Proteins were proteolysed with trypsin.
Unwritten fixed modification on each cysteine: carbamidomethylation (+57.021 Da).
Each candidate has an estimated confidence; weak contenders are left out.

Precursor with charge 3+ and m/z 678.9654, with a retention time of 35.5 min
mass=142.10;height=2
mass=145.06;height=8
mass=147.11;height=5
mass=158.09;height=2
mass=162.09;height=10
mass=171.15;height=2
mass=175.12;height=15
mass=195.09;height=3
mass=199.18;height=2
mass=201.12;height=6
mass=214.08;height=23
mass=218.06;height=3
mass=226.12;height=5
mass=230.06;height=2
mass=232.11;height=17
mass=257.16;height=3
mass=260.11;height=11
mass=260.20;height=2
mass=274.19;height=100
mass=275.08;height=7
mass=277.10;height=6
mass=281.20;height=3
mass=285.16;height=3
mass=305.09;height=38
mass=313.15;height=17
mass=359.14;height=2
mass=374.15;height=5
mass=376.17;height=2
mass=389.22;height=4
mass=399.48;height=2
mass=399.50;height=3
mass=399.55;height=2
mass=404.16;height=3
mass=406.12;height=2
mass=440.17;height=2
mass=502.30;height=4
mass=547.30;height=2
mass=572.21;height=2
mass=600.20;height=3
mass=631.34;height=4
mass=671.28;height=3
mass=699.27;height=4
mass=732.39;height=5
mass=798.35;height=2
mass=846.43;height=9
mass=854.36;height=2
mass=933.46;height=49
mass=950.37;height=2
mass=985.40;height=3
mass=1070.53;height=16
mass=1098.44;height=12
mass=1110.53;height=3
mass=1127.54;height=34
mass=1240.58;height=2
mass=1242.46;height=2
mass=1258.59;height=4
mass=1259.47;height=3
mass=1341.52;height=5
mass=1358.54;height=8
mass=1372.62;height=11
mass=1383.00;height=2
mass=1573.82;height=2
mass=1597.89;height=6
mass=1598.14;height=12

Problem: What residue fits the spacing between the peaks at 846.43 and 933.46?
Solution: Gap: 87.03 | Match: serine (S) | Residue mass: 87.03

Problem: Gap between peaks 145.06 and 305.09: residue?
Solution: The difference is 160.03, which corresponds to cysteine (C) with carbamidomethylation, residue mass 160.03.

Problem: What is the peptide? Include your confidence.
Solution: SGCVVCNMGHSNTEIDVR
Posterior probability: 99%

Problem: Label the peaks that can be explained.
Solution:
m/z 145.06: b2
m/z 158.09: y1-NH3
m/z 175.12: y1
m/z 195.09: internal-GH
m/z 218.06: internal-GC
m/z 232.11: internal-CV-CO
m/z 257.16: y2-NH3
m/z 260.11: internal-CV
m/z 274.19: y2
m/z 275.08: internal-CN
m/z 277.10: a3
m/z 305.09: b3
m/z 374.15: internal-VCN
m/z 376.17: a4
m/z 389.22: y3
m/z 404.16: b4
m/z 406.12: internal-CNM
m/z 440.17: internal-NMGH
m/z 502.30: y4
m/z 631.34: y5
m/z 732.39: y6
m/z 846.43: y7
m/z 933.46: y8
m/z 1070.53: y9
m/z 1110.53: y10-NH3
m/z 1127.54: y10
m/z 1240.58: y11-H2O
m/z 1258.59: y11
m/z 1372.62: y12

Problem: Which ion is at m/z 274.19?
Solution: It is y2 at m/z 274.19: the last 2 residues (VR), charge 1+.

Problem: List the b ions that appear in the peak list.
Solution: b2, b3 and b4.